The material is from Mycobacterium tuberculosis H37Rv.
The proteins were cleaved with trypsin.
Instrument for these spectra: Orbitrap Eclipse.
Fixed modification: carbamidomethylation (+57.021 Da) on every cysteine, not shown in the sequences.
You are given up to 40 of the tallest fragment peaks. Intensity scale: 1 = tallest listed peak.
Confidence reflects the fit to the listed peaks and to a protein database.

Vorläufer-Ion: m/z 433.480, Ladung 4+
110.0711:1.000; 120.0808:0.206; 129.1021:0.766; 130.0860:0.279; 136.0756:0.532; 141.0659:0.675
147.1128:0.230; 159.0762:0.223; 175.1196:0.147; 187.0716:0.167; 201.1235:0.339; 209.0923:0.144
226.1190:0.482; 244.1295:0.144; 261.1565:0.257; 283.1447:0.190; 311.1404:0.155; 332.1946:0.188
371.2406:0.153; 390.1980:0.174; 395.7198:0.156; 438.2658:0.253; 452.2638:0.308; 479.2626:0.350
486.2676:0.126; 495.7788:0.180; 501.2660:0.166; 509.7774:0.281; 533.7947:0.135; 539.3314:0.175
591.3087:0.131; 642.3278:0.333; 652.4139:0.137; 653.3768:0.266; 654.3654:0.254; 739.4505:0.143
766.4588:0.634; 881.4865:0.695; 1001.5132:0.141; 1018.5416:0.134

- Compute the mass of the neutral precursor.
  Take the m/z, subtract 1.00728, multiply what remains by 4, and you get 1729.891 Da.

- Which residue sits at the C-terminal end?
  That is lysine (K).

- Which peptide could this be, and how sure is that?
    ADLTRPAINHYFANK (99%)

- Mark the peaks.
  147.1128  y1 +K
261.1565  y2 +N
332.1946  y3 +A
479.2626  y4 +F
642.3278  y5 +Y
390.1980  y6²⁺ +H
187.0716  b2 +AD
654.3654  b6
129.1021  y1-H2O
130.0860  y1-NH3
244.1295  y2-NH3
159.0762  a2
371.2406  int. LTR
486.2676  int. DLTR
110.0711  immonium H
120.0808  immonium F
136.0756  immonium Y

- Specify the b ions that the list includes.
  b2 and b6.

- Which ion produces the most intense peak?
  Peak at m/z 110.0711, assigned immonium H: the immonium ion of histidine.

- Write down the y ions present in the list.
  y1, y2, y3, y4, y5 and y6.